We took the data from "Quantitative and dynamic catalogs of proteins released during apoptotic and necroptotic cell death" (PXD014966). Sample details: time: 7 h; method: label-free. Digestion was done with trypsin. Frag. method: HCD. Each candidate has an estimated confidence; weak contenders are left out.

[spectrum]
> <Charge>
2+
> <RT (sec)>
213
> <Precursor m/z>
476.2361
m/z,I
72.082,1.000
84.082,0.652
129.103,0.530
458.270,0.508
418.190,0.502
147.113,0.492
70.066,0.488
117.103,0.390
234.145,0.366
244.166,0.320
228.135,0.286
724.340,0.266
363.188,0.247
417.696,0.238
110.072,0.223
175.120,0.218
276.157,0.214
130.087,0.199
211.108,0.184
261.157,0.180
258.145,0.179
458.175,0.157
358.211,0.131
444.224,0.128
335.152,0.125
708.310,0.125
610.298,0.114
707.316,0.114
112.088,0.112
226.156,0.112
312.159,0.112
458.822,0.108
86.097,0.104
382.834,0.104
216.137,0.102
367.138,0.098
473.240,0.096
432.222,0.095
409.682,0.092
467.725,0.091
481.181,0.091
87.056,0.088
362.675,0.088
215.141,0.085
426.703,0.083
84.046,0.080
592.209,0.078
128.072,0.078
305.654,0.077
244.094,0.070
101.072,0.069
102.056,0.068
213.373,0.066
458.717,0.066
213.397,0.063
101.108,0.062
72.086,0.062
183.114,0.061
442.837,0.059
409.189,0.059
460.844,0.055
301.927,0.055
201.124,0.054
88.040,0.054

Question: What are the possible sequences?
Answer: {"VQNHDNPK": "firm, 99%"}

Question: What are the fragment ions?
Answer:
| m/z | ion |
|---|---|
| 70.066 | Imm-P |
| 72.082 | Imm-V |
| 84.046 | Imm-Q-17 |
| 84.082 | Imm-K-17 |
| 87.056 | Imm-N |
| 88.040 | Imm-D |
| 101.072 | Imm-Q |
| 101.108 | Imm-K |
| 110.072 | Imm-H |
| 129.103 | y1-18 |
| 130.087 | y1-17 |
| 147.113 | y1 |
| 211.108 | b2-17 |
| 226.156 | y2-18 |
| 228.135 | b2 |
| 244.166 | y2 |
| 305.654 | y5^2 |
| 358.211 | y3 |
| 362.675 | y6^2 |
| 367.138 | internal-NHD |
| 417.696 | y7-18^2 |
| 418.190 | y7-17^2 |
| 426.703 | y7^2 |
| 467.725 | prec-17^2 |
| 473.240 | y4 |
| 481.181 | internal-NHDN |
| 610.298 | y5 |
| 707.316 | y6-17 |
| 708.310 | b6 |
| 724.340 | y6 |

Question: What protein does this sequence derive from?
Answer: Iron-sulfur clusters transporter ABCB7, mitochondrial (ABCB7, O75027), residues 712 to 719.

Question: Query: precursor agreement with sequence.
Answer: The theoretical value, m/z 476.2358, yields a relative error of +0.7 ppm.